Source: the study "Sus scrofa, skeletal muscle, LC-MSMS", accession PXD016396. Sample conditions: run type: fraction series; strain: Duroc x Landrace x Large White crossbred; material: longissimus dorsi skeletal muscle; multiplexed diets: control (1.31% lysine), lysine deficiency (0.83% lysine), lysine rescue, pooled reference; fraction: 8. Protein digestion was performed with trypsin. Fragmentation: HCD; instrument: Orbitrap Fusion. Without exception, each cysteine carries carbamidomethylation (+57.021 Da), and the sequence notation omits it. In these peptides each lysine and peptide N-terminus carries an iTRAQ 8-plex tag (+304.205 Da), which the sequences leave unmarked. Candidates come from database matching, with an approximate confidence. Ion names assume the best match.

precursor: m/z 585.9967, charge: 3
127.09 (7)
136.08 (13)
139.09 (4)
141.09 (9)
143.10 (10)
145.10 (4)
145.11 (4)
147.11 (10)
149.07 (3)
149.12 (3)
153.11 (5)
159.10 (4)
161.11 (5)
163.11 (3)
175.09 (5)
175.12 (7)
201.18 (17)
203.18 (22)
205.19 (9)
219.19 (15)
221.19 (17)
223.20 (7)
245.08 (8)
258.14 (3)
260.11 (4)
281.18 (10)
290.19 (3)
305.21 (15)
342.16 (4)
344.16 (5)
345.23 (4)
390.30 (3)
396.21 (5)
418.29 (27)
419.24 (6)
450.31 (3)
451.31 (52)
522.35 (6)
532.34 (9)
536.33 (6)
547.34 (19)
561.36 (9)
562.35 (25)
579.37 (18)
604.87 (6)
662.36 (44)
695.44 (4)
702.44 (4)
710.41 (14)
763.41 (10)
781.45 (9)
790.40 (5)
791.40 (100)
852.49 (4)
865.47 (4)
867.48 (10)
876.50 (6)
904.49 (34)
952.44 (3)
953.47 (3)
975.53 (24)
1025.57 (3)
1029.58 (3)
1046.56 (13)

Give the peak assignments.
- internal ED, 245.08
- internal MQ, 260.11
- y2++, 290.19
- a1, 390.30
- b1, 418.29
- y1, 451.31
- b2, 547.34
- y2-H2O, 561.36
- y2-NH3, 562.35
- y2, 579.37
- b3, 662.36
- y3, 710.41
- a4, 763.41
- y4, 781.45
- b4, 791.40
- y5, 852.49
- a5, 876.50
- b5, 904.49
- b6, 975.53
- b7, 1046.56

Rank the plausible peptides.
- LEDELAAMQK - 99%

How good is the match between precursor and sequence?
Calculated m/z: 585.9972; error: -0.9 ppm.